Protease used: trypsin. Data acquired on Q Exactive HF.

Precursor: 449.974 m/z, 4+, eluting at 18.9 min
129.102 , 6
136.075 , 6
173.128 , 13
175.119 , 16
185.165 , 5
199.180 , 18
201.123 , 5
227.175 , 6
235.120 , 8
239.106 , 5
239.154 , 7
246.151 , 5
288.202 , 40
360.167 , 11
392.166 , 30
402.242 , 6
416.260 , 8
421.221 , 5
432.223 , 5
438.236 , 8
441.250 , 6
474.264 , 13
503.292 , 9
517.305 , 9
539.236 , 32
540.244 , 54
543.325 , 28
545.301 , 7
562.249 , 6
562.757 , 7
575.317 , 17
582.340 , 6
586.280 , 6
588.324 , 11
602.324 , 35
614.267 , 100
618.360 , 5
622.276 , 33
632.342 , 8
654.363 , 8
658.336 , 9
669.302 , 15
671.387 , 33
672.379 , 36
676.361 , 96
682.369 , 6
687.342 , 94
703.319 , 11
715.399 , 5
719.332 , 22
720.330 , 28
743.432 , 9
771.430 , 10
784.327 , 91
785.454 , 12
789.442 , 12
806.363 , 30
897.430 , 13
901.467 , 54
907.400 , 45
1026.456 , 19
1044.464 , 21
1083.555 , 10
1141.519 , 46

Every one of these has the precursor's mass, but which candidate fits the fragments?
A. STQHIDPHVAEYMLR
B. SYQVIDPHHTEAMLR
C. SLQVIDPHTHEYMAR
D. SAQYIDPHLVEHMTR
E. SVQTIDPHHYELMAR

The answer is C. For the b and y ions, the match counts are 2 for A, 2 for B, 7 for C, 1 for D and 1 for E.

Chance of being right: 0.99
Marked peaks: 175.119 is y1, 669.302 is y5, 806.363 is y6, 907.400 is y7, 1044.464 is y8, 1141.519 is y9, 201.123 is b2, 360.167 is y3-17, 1026.456 is y8-18, 173.128 is a2, 136.075 is imm(Y)